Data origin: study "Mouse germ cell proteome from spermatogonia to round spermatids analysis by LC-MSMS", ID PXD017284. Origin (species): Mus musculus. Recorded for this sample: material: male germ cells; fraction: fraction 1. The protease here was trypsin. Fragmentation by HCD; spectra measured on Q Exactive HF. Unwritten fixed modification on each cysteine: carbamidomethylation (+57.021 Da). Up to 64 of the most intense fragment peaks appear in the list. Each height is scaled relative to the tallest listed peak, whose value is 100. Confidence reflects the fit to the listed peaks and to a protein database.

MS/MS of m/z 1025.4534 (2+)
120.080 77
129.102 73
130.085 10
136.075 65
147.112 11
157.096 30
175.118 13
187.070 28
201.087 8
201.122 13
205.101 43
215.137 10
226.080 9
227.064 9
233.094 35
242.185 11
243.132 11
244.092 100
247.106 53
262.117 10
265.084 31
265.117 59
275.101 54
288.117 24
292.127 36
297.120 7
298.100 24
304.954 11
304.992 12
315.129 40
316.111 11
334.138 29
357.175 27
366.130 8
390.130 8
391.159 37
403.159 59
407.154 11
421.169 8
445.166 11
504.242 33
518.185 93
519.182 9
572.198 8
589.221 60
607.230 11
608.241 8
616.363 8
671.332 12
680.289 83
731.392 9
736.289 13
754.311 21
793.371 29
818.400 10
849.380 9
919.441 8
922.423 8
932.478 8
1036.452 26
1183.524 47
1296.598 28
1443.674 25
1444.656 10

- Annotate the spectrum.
  265.084  y2+
366.130  y3+
680.289  y6+
793.371  y7+
922.423  y8+
1036.452  y9+
1183.524  y10+
1296.598  y11+
1443.674  y12+
421.169  b3+
607.230  b5+
275.101  b2-H2O+
403.159  b3-H2O+
518.185  b4-H2O+
589.221  b5-H2O+
736.289  b6-H2O+
849.380  b7-H2O+
265.117  a2+
187.070  internal DA
205.101  internal TM-CO
215.137  internal EL-CO
233.094  internal TM
242.185  internal LK
243.132  internal EL
244.092  internal QD
262.117  internal FN
288.117  internal GET
292.127  internal YQ
315.129  internal QDA
334.138  internal DAF
357.175  internal NEL
391.159  internal FNE
407.154  internal YQD
504.242  internal LFNE
120.080  imm F
136.075  imm Y

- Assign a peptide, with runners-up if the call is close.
  EYQDAFLFNELKGETMD [confident, 99%]

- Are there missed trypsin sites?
  1, after K12.

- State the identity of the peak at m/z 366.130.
  That peak, m/z 366.130, is y3+: the last 3 residues (TMD), charge 1+.

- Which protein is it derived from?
  RuvB-like 2 (Ruvbl2, Q9WTM5), residues 445 to 461.